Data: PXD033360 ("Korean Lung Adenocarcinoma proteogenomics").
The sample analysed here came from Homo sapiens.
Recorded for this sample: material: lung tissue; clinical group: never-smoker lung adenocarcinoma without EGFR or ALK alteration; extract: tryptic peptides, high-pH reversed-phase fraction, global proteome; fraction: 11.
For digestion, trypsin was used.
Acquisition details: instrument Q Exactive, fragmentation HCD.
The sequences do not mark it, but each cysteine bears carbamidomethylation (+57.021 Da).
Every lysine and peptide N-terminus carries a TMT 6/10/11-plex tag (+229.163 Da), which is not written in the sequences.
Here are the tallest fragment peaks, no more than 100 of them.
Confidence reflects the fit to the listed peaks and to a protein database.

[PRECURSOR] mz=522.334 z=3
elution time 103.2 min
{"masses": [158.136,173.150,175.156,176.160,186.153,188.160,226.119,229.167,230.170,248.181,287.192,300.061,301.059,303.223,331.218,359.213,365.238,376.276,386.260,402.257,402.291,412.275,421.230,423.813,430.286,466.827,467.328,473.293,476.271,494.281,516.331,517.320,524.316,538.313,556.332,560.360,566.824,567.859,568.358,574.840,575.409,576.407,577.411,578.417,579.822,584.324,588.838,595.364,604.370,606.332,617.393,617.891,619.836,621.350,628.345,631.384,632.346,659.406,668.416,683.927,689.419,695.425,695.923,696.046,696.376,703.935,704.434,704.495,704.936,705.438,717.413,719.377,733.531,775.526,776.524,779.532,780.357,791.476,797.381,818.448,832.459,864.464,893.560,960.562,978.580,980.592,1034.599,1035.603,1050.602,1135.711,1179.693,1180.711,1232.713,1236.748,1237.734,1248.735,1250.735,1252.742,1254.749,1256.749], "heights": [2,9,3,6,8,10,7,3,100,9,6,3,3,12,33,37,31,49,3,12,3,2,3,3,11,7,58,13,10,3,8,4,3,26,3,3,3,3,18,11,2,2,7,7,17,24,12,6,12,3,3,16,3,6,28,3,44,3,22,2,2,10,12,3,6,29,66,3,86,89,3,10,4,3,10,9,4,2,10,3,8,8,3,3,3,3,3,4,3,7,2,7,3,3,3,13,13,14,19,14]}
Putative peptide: TVSDSIKK (confident, 99%)
Modified residues: only the fixed ones; Chemical formula: C61[13C]12H128N13[15N]3O20; Calculated mass: 1563.9804 Da; Matched intensity: 31%; Backbone bonds with an ion: 7 of 7; Measured neutral mass: 1563.980 Da
Fragment assignments: y(1) = 376.276, y(2) = 733.531, y(3)(2+) = 423.813, y(4)(2+) = 467.328, y(6) = 1135.711, y(6)(2+) = 568.358, y(7)(2+) = 617.891, b(1) = 331.218, b(2) = 430.286, b(3) = 517.320, b(4) = 632.346, b(5) = 719.377, b(6) = 832.459, b(7)(2+) = 595.364, b(2)-18 = 412.275, a(1) = 303.223, a(2) = 402.291, precursor-18(3+) = 516.331, tag ion = 230.170